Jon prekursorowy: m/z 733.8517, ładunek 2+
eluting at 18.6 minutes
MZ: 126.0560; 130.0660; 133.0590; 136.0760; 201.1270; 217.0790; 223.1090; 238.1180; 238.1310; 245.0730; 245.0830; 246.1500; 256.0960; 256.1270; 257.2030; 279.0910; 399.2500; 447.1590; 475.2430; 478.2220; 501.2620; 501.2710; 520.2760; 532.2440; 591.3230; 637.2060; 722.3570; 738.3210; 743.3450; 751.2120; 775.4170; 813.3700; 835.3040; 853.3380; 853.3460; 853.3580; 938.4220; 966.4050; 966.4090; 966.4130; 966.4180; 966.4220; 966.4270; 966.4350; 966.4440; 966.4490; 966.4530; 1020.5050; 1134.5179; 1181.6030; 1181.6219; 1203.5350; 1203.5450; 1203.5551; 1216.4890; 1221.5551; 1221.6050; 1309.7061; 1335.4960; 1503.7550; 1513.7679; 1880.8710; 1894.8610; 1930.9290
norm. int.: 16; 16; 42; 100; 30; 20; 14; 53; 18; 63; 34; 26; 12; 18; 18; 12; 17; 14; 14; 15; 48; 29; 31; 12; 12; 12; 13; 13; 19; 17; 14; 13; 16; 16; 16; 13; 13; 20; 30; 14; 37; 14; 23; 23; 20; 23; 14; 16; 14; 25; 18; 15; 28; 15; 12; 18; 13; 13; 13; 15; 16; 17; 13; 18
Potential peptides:
* DEMAKYDLPASIN (99%)
Modifications: none
Molecular formula: C63H99N15O23S
Monoisotopic mass: 1465.6759 Da
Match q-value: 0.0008
Protein: Lysosomal acid lipase/cholesteryl ester hydrolase (LIPA, P38571)
Protein positions: 145-157
Neutral mass: 1465.689 Da
Order not shown by the fragments: D1-E2, M3-A4, K5-Y6
Peak assignments:
136.08 Imm-Y
245.07 b2
238.12 PAS-H2O internal
133.06 y1
520.28 KYDL internal
501.27 y5
246.15 y2
217.08 a2
256.13 PAS internal
1221.56 b11
853.34 b7
1020.51 y9
835.30 b7-H2O
1203.54 b11-H2O
1134.52 b10
447.16 b4
966.42 b8
938.42 a8
738.32 b6
532.24 b9 2+

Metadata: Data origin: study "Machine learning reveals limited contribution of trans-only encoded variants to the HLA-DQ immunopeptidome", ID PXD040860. The sample is from Homo sapiens. Conditions of this sample: run type: fraction series; strain: IHW09061; material: HLA-homozygous B lymphoblastoid cells; medium: RPMI with 15% fetal bovine serum and sodium pyruvate; extract: HLA-DQ-bound peptides (SPVL3 antibody affinity eluate); fraction: RP-HPLC fraction 21. No enzymatic digestion preceded the measurement of these peptides. Spectra were acquired on TripleTOF 5600.